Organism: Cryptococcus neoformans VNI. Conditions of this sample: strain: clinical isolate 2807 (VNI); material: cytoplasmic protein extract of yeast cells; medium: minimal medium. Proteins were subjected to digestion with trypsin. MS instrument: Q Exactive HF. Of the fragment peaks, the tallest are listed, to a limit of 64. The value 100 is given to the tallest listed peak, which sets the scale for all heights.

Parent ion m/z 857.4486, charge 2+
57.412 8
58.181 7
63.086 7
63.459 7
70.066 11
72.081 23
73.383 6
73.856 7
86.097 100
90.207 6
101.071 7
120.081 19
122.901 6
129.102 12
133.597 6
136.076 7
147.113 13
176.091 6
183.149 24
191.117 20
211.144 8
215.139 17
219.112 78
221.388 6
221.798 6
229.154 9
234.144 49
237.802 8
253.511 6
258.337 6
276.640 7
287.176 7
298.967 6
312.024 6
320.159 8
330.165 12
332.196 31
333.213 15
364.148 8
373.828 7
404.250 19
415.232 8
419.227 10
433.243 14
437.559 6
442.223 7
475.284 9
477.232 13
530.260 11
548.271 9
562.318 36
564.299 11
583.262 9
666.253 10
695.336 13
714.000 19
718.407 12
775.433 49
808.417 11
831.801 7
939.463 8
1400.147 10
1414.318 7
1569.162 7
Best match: AFLTDFLMGGVSAAVSK (99%)
Mods: none; Share of listed intensity explained: 66%; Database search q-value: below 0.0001; Protein: ADP/ATP translocase (CNAG_06101, J9VY34); Protein positions: 13-29; Observed mass: 1712.883 Da
Identified fragments:
y1	147.113
y2	234.144
y3	333.213
y4	404.250
y5	475.284
y6	562.318
y8	718.407
y9	775.433
b2	219.112
b3	332.196
b4	433.243
b5	548.271
b6	695.336
b7	808.417
b8	939.463
y1-H2O	129.102
b4-H2O	415.232
b5-H2O	530.260
a2	191.117
LT internal	215.139
LTD internal	330.165
TDF internal	364.148
FLTD internal	477.232
V immonium	72.081
L/I immonium	86.097
F immonium	120.081